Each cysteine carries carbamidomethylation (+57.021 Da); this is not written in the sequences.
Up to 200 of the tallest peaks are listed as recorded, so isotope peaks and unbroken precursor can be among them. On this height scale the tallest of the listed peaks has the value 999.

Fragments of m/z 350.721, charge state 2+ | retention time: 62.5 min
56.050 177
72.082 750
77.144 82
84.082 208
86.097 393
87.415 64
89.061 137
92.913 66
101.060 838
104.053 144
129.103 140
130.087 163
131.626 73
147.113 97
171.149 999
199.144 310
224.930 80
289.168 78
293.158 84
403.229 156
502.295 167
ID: VVVGAGAK (prob. 90%)
PTMs: none
Molecular formula: C31H57N9O9
Monoisotopic mass: 699.4279 Da
Share of listed intensity explained: 57%
Order not shown by the fragments: G4-A7
Annotation: 171.149: a2 | 72.082: imm(V) | 199.144: b2 | 84.082: imm(K-NH3) | 502.295: y6 | 130.087: y1-NH3 | 403.229: y5 | 129.103: y1-H2O | 147.113: y1

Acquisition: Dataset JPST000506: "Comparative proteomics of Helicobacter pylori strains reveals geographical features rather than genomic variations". The sample: organism: Helicobacter pylori. Proteins were proteolysed with trypsin.